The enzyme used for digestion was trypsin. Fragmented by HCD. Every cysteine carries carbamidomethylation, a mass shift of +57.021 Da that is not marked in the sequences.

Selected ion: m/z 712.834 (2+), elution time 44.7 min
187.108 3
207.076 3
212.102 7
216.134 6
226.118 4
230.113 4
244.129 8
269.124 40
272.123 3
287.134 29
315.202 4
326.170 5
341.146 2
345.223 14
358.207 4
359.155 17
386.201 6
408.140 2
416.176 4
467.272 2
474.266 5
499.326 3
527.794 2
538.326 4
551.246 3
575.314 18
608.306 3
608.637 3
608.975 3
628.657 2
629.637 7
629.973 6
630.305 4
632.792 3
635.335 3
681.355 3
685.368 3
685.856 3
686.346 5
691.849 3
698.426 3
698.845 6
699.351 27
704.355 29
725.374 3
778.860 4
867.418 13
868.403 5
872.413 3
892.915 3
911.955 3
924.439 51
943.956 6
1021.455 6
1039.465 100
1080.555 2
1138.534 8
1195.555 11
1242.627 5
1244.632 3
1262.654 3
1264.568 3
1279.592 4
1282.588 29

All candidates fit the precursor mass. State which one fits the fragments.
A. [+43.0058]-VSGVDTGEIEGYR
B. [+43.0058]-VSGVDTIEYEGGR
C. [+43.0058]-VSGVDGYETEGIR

C, peptide [+43.0058]-VSGVDGYETEGIR. Ion matches (b and y): 8 for A, 8 for B and 13 for C.

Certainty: 99%
Identified fragments: 345.22 = y3, 474.27 = y4, 575.31 = y5, 704.36 = y6, 867.42 = y7, 924.44 = y8, 1039.47 = y9, 1138.53 = y10, 1195.56 = y11, 1282.59 = y12, 230.11 = b2, 287.13 = b3, 386.20 = b4, 686.35 = y6-H2O, 1021.46 = y9-H2O, 1264.57 = y12-H2O, 632.79 = y12-H2O^2, 212.10 = b2-H2O, 269.12 = b3-H2O, 358.21 = a4, 226.12 = internal-SGV-H2O, 244.13 = internal-SGV, 272.12 = internal-GVD, 359.16 = internal-SGVD